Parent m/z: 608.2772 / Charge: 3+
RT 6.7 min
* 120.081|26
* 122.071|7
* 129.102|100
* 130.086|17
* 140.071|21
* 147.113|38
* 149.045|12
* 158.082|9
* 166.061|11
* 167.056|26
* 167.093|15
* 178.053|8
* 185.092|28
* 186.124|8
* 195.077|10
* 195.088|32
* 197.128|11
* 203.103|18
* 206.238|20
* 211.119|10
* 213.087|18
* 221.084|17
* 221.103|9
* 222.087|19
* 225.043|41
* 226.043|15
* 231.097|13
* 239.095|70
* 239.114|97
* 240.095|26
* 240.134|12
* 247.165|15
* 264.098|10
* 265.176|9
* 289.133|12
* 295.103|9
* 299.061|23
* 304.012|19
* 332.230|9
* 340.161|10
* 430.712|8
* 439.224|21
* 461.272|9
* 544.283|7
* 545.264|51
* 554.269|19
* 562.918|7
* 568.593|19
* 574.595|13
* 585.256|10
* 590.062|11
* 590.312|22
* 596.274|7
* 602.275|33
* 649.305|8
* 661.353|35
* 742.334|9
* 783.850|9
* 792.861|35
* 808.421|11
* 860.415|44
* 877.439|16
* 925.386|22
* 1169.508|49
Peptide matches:
  THTGEKPFSC[Carbamidomethyl]NEC[Carbamidomethyl]KK	highly likely
Modifications: carbamidomethylation on C10 and carbamidomethylation on C13 | Mass error: -2.2 ppm | Source protein: Zinc finger protein 840 (ZNF840P, A6NDX5) | Location: 354-368 | Order not fixed by the main ion series: G4-E5, P7-F8, S9-K14
Explained peaks:
* 120.081|26 (F immonium)
* 122.071|7 (unknown)
* 129.102|100 (y1-H2O)
* 130.086|17 (y1-NH3)
* 140.071|21 (unknown)
* 147.113|38 (y1)
* 149.045|12 (unknown)
* 158.082|9 (unknown)
* 166.061|11 (unknown)
* 167.056|26 (unknown)
* 167.093|15 (unknown)
* 178.053|8 (unknown)
* 185.092|28 (unknown)
* 186.124|8 (unknown)
* 195.077|10 (unknown)
* 195.088|32 (unknown)
* 197.128|11 (unknown)
* 203.103|18 (unknown)
* 206.238|20 (unknown)
* 211.119|10 (a2)
* 213.087|18 (unknown)
* 221.084|17 (unknown)
* 221.103|9 (b2-H2O)
* 222.087|19 (unknown)
* 225.043|41 (unknown)
* 226.043|15 (unknown)
* 231.097|13 (unknown)
* 239.095|70 (unknown)
* 239.114|97 (b2)
* 240.095|26 (unknown)
* 240.134|12 (unknown)
* 247.165|15 (unknown)
* 264.098|10 (unknown)
* 265.176|9 (unknown)
* 289.133|12 (unknown)
* 295.103|9 (unknown)
* 299.061|23 (unknown)
* 304.012|19 (unknown)
* 332.230|9 (unknown)
* 340.161|10 (b3)
* 430.712|8 (unknown)
* 439.224|21 (unknown)
* 461.272|9 (unknown)
* 544.283|7 (unknown)
* 545.264|51 (unknown)
* 554.269|19 (unknown)
* 562.918|7 (unknown)
* 568.593|19 (unknown)
* 574.595|13 (y14+++)
* 585.256|10 (y9++)
* 590.062|11 (unknown)
* 590.312|22 (unknown)
* 596.274|7 (unknown)
* 602.275|33 (p-H2O+++)
* 649.305|8 (y10++)
* 661.353|35 (unknown)
* 742.334|9 (y12++)
* 783.850|9 (y13-H2O++)
* 792.861|35 (y13++)
* 808.421|11 (unknown)
* 860.415|44 (unknown)
* 877.439|16 (unknown)
* 925.386|22 (y7)
* 1169.508|49 (y9)

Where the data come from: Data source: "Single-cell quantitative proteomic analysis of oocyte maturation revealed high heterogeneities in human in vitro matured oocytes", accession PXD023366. The biological material was derived from Homo sapiens. Single-cell label-free proteomics compared human oocytes at the germinal vesicle (immature) stage with metaphase II oocytes matured in vitro or in vivo, to describe protein changes during maturation and heterogeneity of in vitro matured oocytes. Several oocytes were often taken from the same donor. The sample: material: oocyte (single cell); time: germinal vesicle stage; treatment: none (immature). Enzyme: trypsin. Acquisition: HCD on Q Exactive HF.